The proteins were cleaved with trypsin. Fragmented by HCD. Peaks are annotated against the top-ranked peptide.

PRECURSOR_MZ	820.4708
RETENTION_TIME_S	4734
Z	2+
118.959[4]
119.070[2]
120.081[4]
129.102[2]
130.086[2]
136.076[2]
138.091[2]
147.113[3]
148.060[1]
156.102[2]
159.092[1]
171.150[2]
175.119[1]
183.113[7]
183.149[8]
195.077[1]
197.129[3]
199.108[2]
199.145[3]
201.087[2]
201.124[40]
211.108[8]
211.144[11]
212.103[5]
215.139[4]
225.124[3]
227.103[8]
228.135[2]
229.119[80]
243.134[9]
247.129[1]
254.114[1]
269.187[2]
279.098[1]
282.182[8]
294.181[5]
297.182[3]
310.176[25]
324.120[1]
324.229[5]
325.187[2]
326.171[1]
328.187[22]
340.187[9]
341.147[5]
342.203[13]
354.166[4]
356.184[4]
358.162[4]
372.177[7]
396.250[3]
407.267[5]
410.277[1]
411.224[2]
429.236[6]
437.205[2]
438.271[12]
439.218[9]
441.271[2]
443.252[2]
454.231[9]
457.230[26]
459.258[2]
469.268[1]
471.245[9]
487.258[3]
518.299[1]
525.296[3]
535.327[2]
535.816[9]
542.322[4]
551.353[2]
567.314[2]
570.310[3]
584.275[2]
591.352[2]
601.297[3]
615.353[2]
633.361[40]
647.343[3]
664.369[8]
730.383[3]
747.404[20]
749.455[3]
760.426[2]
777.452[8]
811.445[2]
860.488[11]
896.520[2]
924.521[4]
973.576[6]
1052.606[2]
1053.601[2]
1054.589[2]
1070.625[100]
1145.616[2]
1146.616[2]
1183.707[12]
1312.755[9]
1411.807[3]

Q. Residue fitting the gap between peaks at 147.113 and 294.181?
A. The spacing of 147.068 matches phenylalanine (F), whose residue mass is 147.068.

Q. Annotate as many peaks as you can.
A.
120.081	imm. F
129.102	y1-H2O
130.086	y1-NH3
147.113	y1
171.150	int. VV-CO
183.149	int. LP-CO
199.108	int. PE-CO
199.145	int. VV
201.124	a2
211.108	b2-H2O
211.144	int. LP
212.103	int. NP
215.139	int. EL-CO
225.124	int. EL-H2O
227.103	int. PE
228.135	int. IN
229.119	b2
243.134	int. EL
294.181	y2
310.176	b3-H2O
324.229	int. LPL
325.187	int. INP
328.187	b3
340.187	int. ELP
341.147	int. NPE
342.203	int. VEL
407.267	y3
429.236	a4
438.271	int. PLIN
439.218	b4-H2O
441.271	int. VVEL
454.231	int. INPE
457.230	b4
487.258	int. PELF
518.299	y4-H2O
535.327	int. PLINP
535.816	y9²⁺
542.322	a5
570.310	b5
615.353	y5-H2O
633.361	y5
664.369	int. PLINPE
730.383	y6-NH3
747.404	y6
860.488	y7
973.576	y8
1052.606	y9-H2O
1053.601	y9-NH3
1070.625	y9
1183.707	y10
1312.755	y11

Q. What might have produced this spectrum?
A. EVVELPLINPELFK
Confidence: 0.99

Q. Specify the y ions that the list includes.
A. y1, y2, y3, y5, y6, y7, y8, y9, y10 and y11.